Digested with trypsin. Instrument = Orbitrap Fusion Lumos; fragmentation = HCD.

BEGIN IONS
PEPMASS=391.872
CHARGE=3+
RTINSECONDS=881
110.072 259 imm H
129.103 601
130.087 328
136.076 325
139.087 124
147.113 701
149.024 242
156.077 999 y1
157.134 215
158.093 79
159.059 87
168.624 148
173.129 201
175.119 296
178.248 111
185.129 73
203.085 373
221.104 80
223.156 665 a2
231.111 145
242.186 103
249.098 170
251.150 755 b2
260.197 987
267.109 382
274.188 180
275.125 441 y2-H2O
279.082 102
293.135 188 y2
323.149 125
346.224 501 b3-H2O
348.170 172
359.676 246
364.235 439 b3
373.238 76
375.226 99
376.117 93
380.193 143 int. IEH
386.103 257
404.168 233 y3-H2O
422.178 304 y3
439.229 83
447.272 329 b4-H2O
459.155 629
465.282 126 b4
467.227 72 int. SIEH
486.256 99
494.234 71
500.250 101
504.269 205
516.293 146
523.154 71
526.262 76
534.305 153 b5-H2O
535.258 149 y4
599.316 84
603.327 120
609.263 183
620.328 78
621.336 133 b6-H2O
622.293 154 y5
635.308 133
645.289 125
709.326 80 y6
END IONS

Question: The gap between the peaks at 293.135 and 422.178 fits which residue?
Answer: The residue matching the gap of 129.043 is glutamate (E), residue mass 129.043.

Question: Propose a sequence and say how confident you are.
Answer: HIITSSIEHH - 99%

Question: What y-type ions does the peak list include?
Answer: y1, y2, y3, y4, y5 and y6.

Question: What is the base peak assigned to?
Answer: The ion y1 accounts for m/z 156.077: the last residue (H), charge 1+.

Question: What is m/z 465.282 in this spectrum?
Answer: The peak at m/z 465.282 comes from b4, that is, the first 4 residues (HIIT), charge 1+.